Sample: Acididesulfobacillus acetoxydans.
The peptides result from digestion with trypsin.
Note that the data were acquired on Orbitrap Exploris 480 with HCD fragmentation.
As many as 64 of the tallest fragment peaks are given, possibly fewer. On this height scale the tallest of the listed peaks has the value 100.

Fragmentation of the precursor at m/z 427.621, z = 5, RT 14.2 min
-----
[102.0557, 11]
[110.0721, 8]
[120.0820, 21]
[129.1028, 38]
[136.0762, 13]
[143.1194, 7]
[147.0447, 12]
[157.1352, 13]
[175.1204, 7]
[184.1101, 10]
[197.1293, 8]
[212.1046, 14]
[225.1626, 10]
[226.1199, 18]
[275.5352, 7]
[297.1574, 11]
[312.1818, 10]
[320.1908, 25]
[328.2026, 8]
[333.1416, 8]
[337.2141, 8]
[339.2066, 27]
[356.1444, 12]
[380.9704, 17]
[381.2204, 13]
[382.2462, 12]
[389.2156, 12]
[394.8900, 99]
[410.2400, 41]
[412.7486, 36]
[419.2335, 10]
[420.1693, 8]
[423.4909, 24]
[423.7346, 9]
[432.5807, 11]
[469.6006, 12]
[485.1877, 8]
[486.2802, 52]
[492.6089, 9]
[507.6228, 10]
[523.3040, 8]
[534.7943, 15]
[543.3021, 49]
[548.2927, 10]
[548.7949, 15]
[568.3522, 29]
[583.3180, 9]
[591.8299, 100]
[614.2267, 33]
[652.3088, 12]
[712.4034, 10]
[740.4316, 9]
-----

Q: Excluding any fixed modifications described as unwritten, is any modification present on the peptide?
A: Yes, namely oxidation on M2.

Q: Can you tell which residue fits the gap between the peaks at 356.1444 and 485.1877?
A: gap=129.0433; residue=glutamate (E); residue mass=129.0426

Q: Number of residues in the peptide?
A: Number of residues: 19.

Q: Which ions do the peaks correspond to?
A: 175.12 [y1 +R]; 320.19 [y6 2+]; 412.75 [y8 2+ +GK]; 486.28 [y9 2+ +F]; 543.30 [y10 2+ +N]; 591.83 [y11 2+ +P]; 394.89 [y11 3+]; 432.58 [y12 3+ +I]; 712.40 [y13 2+ +Q]; 507.62 [y14 3+ +P]; 356.14 [b3 +AM(ox)H]; 485.19 [b4 +E]; 614.23 [b5 +E]; 420.17 [b7 2+ +PQ]; 534.79 [y10-NH3 2+]; 583.32 [y11-NH3 2+]; 184.11 [internal PN-CO]; 212.10 [internal PN]; 226.12 [internal PQ]; 339.21 [internal PQI]; 102.06 [Imm-E]; 110.07 [Imm-H]; 120.08 [Imm-F]

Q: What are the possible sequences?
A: AM(ox)HEEPQIPNFGKPGRGPR
Confidence: very strong

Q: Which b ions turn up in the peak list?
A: b3, b4, b5 and b7.

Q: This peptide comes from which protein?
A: Methionine aminopeptidase (map, A0A8S0VVW3), residues 173 to 191.